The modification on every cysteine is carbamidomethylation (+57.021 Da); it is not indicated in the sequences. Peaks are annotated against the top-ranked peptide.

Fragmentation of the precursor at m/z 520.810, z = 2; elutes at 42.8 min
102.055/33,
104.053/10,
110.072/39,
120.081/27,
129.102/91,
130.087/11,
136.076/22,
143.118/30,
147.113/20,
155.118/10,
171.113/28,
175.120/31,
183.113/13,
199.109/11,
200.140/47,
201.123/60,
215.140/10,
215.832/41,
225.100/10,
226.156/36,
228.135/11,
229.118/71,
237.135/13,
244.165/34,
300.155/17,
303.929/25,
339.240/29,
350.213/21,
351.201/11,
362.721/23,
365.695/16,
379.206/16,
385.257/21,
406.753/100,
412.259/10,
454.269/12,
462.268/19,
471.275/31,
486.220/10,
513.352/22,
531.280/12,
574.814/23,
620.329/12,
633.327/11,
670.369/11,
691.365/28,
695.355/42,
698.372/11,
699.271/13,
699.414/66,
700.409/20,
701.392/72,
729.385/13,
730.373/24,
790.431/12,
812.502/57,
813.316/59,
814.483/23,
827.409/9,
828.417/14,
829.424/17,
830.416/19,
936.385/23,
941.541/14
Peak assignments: y1 +R (175.120); y3 +PL (385.257); y4 +K (513.352); y6 +GE (699.414); y6^2+ (350.213); y7 +L (812.502); y7^2+ (406.753); y8 +E (941.541); y8^2+ (471.275); b2 +VE (229.118); y8-H2O^2+ (462.268); a2 (201.123); int(ELG) (300.155); int(KPL) (339.240); imm(E) (102.055)
Top hit: VELGEKPLR [99%]
Matched intensity: 35% | Bond coverage: 6 of 8 | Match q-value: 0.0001 | From protein: Extended synaptotagmin-1 (Esyt1, Q3U7R1) | Residues: 174-182 | Taxon: Mus musculus
Further peaks fit a co-eluting peptide: MLREPAEPTASEPK (3+), giving y1 (147.113); y2 (244.165); y5 (531.280); b6 (698.372); y7 (729.385); b7 (827.409)

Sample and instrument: Taxonomy: Mus musculus. Sample conditions: genotype: wild type; health: healthy. Protein digestion was performed with trypsin. The peptide ions were fragmented by HCD; the mass spectrometer was Q Exactive HF-X.